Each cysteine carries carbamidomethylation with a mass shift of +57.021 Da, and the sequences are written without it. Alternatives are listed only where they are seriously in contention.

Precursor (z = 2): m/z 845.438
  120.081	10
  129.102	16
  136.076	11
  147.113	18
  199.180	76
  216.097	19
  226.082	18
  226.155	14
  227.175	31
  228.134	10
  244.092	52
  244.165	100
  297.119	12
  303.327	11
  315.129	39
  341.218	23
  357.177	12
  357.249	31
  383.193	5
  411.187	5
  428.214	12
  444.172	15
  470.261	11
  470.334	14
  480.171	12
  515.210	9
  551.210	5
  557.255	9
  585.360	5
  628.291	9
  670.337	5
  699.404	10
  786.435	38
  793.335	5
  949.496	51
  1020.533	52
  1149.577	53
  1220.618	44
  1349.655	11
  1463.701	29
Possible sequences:
#1 LINEAEAYSNDILPK (0.99)
Chemical formula: C75H120N18O26
Calculated mass: 1688.8621 Da
Precursor neutral mass: 1688.861 Da
Residues whose order the peaks leave open: none
Fragment ions:
129.102,y1-H2O
136.076,Imm-Y
147.113,y1
199.180,a2
216.097,internal-NE-CO
226.082,internal-NE-H2O
226.155,y2-H2O
227.175,b2
228.134,internal-IN
244.092,internal-NE
244.165,y2
297.119,internal-NEA-H2O
315.129,internal-NEA
341.218,b3
357.177,internal-INE
357.249,y3
428.214,internal-INEA
444.172,internal-NEAE
470.261,b4
470.334,y4
480.171,internal-YSND
585.360,y5
670.337,b6
699.404,y6
786.435,y7
949.496,y8
1020.533,y9
1149.577,y10
1220.618,y11
1349.655,y12
1463.701,y13

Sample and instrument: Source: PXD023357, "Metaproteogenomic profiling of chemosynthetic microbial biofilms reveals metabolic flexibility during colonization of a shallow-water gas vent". For digestion, trypsin was used.